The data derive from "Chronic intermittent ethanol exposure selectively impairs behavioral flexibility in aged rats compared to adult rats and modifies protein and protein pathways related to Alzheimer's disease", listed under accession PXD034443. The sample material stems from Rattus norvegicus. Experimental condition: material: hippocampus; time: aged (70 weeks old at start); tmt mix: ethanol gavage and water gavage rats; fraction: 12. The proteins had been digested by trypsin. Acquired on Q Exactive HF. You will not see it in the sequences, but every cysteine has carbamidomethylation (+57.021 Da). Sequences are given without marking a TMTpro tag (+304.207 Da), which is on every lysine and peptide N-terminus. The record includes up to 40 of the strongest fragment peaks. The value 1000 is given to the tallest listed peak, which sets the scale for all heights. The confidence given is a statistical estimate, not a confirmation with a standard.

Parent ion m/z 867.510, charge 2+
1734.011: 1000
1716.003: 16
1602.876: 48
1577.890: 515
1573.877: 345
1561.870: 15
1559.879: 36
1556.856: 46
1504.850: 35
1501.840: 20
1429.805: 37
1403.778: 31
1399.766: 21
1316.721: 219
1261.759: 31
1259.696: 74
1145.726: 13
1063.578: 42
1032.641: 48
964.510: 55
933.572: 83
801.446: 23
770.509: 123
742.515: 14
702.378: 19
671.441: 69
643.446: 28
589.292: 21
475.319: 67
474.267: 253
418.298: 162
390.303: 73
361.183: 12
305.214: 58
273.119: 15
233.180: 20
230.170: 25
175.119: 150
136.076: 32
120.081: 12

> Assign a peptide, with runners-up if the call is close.
- LGPVVYVLDLADR - 99%

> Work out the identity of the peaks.
1734.011	parent
474.267	y4
1316.721	y12
418.298	b1
175.119	y1
770.509	b5
933.572	b6
1259.696	y11
390.303	a1
671.441	b4
475.319	b2
305.214	tag ion
964.510	y8
1032.641	b7
1063.578	y9
136.076	Imm-Y
643.446	a4
801.446	y7
589.292	y5
702.378	y6
273.119	y2-17
742.515	a5
1145.726	b8
361.183	y3

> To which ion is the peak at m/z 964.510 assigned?
m/z 964.510 corresponds to y8, i.e. the last 8 residues (YVLDLADR), charge 1+.

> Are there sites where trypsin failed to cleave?
None present.